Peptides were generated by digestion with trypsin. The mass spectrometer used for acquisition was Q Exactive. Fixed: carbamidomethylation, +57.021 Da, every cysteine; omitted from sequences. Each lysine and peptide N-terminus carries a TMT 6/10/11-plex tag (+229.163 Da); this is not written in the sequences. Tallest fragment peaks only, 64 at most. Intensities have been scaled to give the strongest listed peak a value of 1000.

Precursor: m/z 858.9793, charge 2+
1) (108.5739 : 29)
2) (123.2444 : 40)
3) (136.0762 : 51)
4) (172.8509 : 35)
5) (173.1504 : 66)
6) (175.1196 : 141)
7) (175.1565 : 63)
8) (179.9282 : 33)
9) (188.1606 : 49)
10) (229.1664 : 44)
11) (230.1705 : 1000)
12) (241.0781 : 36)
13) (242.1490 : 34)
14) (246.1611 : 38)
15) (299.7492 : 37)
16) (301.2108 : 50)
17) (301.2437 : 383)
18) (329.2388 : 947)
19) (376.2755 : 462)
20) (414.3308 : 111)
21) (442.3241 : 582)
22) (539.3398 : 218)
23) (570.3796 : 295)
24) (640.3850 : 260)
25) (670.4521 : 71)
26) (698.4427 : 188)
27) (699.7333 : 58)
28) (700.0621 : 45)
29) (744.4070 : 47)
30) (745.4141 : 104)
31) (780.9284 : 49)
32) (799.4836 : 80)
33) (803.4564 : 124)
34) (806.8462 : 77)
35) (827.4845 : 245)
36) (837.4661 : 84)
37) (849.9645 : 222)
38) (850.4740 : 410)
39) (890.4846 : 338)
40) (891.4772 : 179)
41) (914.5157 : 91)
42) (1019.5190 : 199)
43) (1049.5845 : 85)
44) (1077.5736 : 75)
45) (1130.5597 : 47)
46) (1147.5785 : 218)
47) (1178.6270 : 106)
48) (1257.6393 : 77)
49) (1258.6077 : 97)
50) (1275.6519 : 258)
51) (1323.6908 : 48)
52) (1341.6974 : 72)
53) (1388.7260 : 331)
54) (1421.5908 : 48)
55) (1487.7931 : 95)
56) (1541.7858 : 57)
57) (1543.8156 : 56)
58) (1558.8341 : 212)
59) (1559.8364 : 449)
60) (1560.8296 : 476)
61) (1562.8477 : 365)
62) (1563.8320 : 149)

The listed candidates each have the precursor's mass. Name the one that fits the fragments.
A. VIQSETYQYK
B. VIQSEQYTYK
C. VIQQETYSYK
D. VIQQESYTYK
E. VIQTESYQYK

Answer: D

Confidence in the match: 0.99
Annotated peaks:
376.2755: y1 +K
539.3398: y2 +Y
640.3850: y3 +T
803.4564: y4 +Y
890.4846: y5 +S
1019.5190: y6 +E
1147.5785: y7 +Q
1275.6519: y8 +Q
1388.7260: y9 +I
329.2388: b1 +V
442.3241: b2 +I
570.3796: b3 +Q
698.4427: b4 +Q
827.4845: b5 +E
914.5157: b6 +S
1077.5736: b7 +Y
1178.6270: b8 +T
1341.6974: b9 +Y
1130.5597: y7-NH3
1257.6393: y8-H2O
1258.6077: y8-NH3
1323.6908: b9-H2O
301.2437: a1
414.3308: a2
799.4836: a5
1049.5845: a7
850.4740: precursor-NH3^2
242.1490: IQ internal
136.0762: immonium Y
230.1705: tag ion